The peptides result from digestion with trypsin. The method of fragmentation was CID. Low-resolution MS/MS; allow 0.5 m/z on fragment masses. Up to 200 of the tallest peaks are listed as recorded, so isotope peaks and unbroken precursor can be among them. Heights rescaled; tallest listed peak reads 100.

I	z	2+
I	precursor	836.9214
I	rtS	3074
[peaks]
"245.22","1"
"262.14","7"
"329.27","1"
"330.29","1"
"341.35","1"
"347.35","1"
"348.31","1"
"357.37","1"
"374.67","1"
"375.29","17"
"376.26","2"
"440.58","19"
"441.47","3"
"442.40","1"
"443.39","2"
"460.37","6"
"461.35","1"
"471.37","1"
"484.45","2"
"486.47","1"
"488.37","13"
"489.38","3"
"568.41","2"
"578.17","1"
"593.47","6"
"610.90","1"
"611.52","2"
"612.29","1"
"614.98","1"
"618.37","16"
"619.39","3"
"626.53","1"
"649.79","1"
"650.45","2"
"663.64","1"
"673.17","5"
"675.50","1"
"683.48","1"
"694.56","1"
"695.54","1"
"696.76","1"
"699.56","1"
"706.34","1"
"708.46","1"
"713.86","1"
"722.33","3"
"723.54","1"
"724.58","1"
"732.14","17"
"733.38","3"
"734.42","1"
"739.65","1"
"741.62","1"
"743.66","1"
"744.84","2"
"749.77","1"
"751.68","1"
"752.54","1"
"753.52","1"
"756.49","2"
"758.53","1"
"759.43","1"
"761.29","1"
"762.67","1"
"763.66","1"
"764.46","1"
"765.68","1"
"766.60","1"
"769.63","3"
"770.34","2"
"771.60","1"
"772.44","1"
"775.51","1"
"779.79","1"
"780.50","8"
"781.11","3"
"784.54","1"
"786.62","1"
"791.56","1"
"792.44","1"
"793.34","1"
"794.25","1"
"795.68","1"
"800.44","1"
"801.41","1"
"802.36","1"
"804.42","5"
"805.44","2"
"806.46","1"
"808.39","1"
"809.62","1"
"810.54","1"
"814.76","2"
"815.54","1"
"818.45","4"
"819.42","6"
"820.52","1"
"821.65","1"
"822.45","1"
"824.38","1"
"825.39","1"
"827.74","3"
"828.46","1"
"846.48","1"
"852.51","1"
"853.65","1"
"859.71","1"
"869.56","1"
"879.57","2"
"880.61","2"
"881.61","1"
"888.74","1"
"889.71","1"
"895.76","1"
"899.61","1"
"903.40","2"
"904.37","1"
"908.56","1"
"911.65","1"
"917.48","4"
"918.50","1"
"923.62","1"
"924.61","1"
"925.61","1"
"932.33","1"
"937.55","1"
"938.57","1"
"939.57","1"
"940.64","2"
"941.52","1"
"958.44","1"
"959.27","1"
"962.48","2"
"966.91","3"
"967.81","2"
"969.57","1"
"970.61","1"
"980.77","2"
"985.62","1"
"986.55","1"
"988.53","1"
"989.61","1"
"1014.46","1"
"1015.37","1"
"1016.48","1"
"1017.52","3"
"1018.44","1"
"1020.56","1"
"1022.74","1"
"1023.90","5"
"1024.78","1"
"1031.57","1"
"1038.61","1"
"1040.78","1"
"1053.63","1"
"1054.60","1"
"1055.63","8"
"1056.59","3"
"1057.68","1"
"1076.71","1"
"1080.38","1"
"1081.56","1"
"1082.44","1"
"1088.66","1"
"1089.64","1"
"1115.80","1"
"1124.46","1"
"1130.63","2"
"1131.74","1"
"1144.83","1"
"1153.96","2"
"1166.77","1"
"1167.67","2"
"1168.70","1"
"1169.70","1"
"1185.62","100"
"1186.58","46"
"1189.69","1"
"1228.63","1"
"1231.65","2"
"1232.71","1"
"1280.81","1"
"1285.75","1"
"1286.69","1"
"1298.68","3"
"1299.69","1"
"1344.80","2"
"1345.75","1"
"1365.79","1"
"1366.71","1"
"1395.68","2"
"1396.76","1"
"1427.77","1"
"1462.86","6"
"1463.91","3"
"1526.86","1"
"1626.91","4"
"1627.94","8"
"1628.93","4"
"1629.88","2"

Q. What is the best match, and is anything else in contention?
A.
#1 FNLIPANVADPGADMK, probability 99%

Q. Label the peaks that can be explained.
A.
618.37	y6
733.38	y7 +D
804.42	y8 +A
1017.52	y10 +NV
1185.62	y12 +PA
593.47	y12(2+)
1298.68	y13 +I
262.14	b2 +FN
375.29	b3 +L
488.37	b4 +I
1055.63	b10
443.39	y9-H2O(2+)
568.41	b5-NH3
460.37	a4
376.26	b3 M+1
489.38	b4 M+1
619.39	y6 M+1
734.42	y7 M+1
805.44	y8 M+1
1018.44	y10 M+1
1056.59	b10 M+1
1186.58	y12 M+1
1299.69	y13 M+1